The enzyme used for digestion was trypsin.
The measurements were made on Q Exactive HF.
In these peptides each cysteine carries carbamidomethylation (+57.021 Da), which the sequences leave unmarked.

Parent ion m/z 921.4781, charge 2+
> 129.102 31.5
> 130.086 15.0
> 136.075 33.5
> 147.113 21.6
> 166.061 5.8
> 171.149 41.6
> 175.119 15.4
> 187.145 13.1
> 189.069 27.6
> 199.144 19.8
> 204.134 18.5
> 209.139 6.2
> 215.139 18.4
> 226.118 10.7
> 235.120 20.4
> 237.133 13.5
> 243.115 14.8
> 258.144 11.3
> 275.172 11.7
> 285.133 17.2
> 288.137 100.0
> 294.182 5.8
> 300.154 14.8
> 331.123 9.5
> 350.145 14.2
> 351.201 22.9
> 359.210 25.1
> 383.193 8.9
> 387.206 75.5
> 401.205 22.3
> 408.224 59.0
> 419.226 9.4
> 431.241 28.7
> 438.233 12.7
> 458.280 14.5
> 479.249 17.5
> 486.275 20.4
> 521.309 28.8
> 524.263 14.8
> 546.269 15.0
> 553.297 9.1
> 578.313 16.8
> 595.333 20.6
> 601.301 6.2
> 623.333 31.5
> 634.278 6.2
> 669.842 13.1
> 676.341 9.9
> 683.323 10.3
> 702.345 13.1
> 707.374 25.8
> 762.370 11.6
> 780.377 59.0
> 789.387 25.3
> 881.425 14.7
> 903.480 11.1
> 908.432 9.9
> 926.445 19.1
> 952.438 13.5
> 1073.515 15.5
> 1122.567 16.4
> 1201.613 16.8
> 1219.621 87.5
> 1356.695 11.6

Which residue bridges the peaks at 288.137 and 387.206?
The peaks are 99.069 apart, matching valine (V) with residue mass 99.068.

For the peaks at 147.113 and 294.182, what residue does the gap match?
The gap is 147.069, which matches phenylalanine (F), residue mass 147.068.

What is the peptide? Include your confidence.
- GMVVVHPGAITPHDHFK: 0.99

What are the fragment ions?
b3+ (288.137); y11+ (1219.621); b4+ (387.206); y6+ (780.377); internal VV-CO (171.149); b6+ (623.333); y1-H2O+ (129.102); y3+ (431.241); b2+ (189.069); a4+ (359.210); y1+ (147.113); b5+ (486.275); internal HP (235.120); internal VV (199.144); internal IT (215.139); internal HF (285.133); y11-H2O+ (1201.613); y10+ (1122.567); y1-NH3+ (130.086); y4+ (546.269); y7+ (881.425); a5+ (458.280); internal PHD (350.145); internal VH (237.133); internal IT-CO (187.145); y12-H2O++ (669.842); y6-H2O+ (762.370); internal PGA (226.118); y5+ (683.323); internal VH-CO (209.139); y2+ (294.182)

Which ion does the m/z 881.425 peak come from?
m/z 881.425 is due to y7+, that is, the last 7 residues (TPHDHFK), charge 1+.

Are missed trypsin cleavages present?
Missed sites: 0.

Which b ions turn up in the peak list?
b2, b3, b4, b5 and b6.